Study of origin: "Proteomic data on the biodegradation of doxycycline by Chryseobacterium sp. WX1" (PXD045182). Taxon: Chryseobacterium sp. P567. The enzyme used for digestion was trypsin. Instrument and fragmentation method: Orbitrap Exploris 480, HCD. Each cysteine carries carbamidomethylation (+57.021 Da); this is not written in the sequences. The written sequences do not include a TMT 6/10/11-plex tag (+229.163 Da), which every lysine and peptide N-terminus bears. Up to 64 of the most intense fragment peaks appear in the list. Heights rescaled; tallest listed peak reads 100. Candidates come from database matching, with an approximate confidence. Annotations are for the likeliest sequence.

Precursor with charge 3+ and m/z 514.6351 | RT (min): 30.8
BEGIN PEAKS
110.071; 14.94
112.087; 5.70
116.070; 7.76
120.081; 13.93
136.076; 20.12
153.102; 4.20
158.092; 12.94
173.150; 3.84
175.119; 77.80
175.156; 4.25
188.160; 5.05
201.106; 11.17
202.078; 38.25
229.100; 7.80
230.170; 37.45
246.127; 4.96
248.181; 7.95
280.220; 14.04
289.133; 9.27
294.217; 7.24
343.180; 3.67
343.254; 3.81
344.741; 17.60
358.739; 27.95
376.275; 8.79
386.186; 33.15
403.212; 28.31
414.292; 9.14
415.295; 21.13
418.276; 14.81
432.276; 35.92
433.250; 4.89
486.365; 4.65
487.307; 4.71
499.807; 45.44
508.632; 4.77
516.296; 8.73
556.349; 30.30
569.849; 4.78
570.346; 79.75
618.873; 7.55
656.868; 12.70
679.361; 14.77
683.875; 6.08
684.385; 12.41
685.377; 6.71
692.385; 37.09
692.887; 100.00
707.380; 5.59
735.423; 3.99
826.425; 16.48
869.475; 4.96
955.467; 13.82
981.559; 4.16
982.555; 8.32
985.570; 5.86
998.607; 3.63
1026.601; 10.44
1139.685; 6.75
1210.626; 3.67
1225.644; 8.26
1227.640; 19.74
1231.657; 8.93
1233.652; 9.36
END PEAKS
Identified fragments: y1+ at 175.12; y3+ at 403.21; y4+ at 516.30; y5+ at 679.36; y6+ at 826.43; y7+ at 955.47; b1++ at 294.22; b2++ at 358.74; b3++ at 432.28; b4+ at 1026.60; b5+ at 1139.69; b5++ at 570.35; b6++ at 618.87; y1-NH3+ at 158.09; y2-NH3+ at 289.13; y3-NH3+ at 386.19; a4+ at 998.61; precursor-H2O+++ at 508.63; int(PM-CO) at 201.11; int(PM) at 229.10; immonium R-NH3 at 112.09; immonium F at 120.08; immonium Y at 136.08; whole tag at 230.17
Best match: KEFYIPMR [0.99]
Elemental formula: C67[13C]8H118N14[15N]2O16S; Precursor error: -0.4 ppm; Cleavages seen: 7 of 7; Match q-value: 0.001; Order not shown by the fragments: none